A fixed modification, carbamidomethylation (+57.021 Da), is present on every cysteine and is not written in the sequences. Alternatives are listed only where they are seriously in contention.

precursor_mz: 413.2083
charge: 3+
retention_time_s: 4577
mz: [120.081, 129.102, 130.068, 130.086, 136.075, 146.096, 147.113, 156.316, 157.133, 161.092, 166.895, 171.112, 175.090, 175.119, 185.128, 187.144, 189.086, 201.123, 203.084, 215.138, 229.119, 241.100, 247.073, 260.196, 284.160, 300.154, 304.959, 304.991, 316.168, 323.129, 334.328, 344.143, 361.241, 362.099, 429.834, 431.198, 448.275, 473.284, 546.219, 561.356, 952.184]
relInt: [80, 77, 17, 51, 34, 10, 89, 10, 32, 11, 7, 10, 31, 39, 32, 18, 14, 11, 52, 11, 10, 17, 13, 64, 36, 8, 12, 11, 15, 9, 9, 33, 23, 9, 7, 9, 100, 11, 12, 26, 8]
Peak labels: 147.113 is y1+ +K, 260.196 is y2+ +L, 361.241 is y3+ +T, 448.275 is y4+ +S, 561.356 is y5+ +I, 203.084 is b2+ +MA, 316.168 is b3+ +L, 431.198 is b4+ +D, 546.219 is b5+ +D, 129.102 is y1-H2O+, 130.086 is y1-NH3+, 175.090 is a2+, 157.133 is AL-CO internal, 161.092 is ST-CO internal, 185.128 is AL internal, 187.144 is TL-CO internal, 189.086 is ST internal, 201.123 is IS internal, 215.138 is TL internal, 229.119 is LD internal, 247.073 is DM internal, 300.154 is ALD internal, 344.143 is LDD internal, 362.099 is DDM internal
Peptide candidates: {"MALDDMISTLK": "99%"}
PTMs: none
Intensity explained: 70%
Cleavages seen: 9 of 10
From protein: T-complex protein 1 subunit gamma (Cct3, P80318)
Protein's organism: Mus musculus

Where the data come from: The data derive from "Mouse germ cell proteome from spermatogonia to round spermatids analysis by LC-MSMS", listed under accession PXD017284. Sample source (organism): Mus musculus. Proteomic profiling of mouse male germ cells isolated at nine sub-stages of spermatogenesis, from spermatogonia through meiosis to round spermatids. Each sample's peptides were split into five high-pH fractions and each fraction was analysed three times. The sample: material: male germ cells; fraction: fraction 3. Protein digestion was performed with trypsin. Data were collected with HCD fragmentation on Q Exactive HF.